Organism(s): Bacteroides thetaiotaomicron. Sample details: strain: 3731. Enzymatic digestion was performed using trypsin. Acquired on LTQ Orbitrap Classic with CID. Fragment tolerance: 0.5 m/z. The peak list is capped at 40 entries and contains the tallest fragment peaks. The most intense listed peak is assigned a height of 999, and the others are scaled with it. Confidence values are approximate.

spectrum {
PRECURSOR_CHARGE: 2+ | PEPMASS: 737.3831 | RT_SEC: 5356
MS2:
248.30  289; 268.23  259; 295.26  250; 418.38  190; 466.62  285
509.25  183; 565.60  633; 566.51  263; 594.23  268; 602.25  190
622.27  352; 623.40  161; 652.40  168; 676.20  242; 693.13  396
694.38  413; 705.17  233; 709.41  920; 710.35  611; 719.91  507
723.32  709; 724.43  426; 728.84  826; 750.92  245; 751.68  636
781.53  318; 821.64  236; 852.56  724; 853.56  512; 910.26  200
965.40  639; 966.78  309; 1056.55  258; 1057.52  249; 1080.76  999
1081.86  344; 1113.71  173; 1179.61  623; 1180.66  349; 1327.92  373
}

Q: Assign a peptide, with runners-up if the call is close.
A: FFVDLTGEFGLTK (confident)

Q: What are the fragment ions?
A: 1080.76 (y10); 728.84 (precursor-H2O 2+); 852.56 (y8); 723.32 (b6); 965.40 (y9); 751.68 (y7); 565.60 (y5); 1179.61 (y11); 853.56 (y8 13C); 724.43 (b6 13C); 694.38 (y6); 1327.92 (b12); 622.27 (b5); 1180.66 (y11 13C); 1081.86 (y10 13C); 248.30 (y2); 594.23 (a5); 566.51 (y5 13C); 1056.55 (b9); 295.26 (b2); 418.38 (y4); 509.25 (b4); 1113.71 (b10); 623.40 (b5 13C)

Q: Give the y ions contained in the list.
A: y2, y4, y5, y6, y7, y8, y9, y10 and y11.

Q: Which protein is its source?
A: Porin family protein (DW780_26365, A0A1H5ZVF1), residues 153 to 165 (not unique: other genes encoding it, 1).

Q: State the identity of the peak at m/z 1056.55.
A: Peak m/z 1056.55 -> b9: the first 9 residues (FFVDLTGEF), charge 1+.

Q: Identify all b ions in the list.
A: b2, b4, b5, b6, b9, b10 and b12.